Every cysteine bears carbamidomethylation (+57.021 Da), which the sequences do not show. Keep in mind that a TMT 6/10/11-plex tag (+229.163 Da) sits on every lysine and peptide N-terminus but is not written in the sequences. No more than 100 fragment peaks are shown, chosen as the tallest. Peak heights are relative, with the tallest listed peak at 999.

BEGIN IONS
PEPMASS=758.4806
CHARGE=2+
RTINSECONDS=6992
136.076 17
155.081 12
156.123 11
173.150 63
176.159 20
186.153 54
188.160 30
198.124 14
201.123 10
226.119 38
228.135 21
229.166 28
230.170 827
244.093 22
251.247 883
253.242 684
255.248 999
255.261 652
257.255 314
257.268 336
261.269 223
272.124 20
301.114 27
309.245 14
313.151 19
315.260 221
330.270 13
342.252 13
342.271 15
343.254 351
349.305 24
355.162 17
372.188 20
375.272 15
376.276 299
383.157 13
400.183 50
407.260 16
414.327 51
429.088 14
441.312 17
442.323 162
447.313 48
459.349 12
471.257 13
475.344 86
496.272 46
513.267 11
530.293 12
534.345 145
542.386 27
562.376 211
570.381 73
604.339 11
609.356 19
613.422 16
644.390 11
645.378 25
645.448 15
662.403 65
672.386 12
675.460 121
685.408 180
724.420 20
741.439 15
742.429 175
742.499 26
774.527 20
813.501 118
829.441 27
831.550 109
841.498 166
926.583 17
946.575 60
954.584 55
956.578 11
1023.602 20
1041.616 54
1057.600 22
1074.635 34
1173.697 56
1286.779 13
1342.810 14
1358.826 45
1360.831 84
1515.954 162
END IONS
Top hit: LVQDGVISVK
Chance of being right: 99%
Mass error: +1.9 ppm
Protein: Crystallin, lambda 1 (A0A3Q2D7C1)
Observed mass: 1514.947 Da
Order taken from the database: none
Annotation: 376.276: y1, 475.344: y2, 562.376: y3, 675.460: y4, 774.527: y5, 831.550: y6, 946.575: y7, 1074.635: y8, 1173.697: y9, 343.254: b1, 442.323: b2, 570.381: b3, 685.408: b4, 742.429: b5, 841.498: b6, 954.584: b7, 1041.616: b8, 1057.600: y8-NH3, 724.420: b5-H2O, 1023.602: b8-H2O, 315.260: a1, 414.327: a2, 542.386: a3, 813.501: a6, 926.583: a7, 1515.954: p, 272.124: internal DGV, 301.114: internal QDG, 400.183: internal VQDG, 230.170: intact tag

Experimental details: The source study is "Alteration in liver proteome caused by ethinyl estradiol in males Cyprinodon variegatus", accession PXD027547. This one is from Cyprinodon variegatus. Conditions of this sample: run type: fraction series; material: liver; sex: male; TMT mix: 5 ethinyl estradiol 100 ng/L pools and 5 solvent control (DMSO) pools; time: 7 days exposure. The protease used was trypsin. Instrument of acquisition: LTQ Orbitrap Elite.